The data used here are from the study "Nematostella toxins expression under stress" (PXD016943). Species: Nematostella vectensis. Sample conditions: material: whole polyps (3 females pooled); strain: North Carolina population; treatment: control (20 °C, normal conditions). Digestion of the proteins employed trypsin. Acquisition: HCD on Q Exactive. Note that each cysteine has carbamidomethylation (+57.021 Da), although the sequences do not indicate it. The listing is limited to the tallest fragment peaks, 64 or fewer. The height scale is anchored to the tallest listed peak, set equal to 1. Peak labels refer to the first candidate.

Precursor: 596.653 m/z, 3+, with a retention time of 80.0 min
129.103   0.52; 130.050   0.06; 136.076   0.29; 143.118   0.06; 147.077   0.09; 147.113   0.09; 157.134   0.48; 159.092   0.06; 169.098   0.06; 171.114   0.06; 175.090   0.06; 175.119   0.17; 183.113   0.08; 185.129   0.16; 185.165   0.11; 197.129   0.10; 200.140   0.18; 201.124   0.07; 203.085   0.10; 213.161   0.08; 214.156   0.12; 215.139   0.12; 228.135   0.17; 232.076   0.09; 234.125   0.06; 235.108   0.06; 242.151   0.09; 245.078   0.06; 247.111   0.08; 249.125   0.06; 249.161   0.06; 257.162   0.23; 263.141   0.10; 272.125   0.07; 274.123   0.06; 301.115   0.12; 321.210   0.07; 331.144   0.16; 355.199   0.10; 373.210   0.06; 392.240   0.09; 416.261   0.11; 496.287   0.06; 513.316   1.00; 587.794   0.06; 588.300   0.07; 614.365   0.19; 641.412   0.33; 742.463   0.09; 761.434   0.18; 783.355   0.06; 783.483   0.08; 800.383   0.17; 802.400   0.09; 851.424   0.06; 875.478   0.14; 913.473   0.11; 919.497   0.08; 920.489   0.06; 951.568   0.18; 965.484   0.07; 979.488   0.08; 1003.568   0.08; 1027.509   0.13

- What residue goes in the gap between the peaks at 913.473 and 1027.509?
  They sit 114.036 apart, and that matches asparagine (N) (residue mass 114.043).

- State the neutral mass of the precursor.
  With 1.00728 as the proton mass, (m/z − 1.00728) × 3 = 1786.937 Da.

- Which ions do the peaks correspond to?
  175.119 [y1], 183.113 [b2-NH3], 200.140 [b2], 242.151 [GIA internal], 257.162 [y5++], 416.261 [y4], 496.287 [y5-NH3], 513.316 [y5], 587.794 [b10++], 588.300 [b10++ 13C], 614.365 [y6], 761.434 [y7], 783.355 [b7-NH3], 800.383 [b7], 875.478 [y8], 913.473 [b8], 1027.509 [b9]

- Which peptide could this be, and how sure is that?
  * KAIEDENLNFTPGIAR: confident, 99%

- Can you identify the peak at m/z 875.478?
  m/z 875.478 corresponds to y8, i.e. the last 8 residues (NFTPGIAR), charge 1+.

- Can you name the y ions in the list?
  y1, y4, y5, y6, y7 and y8.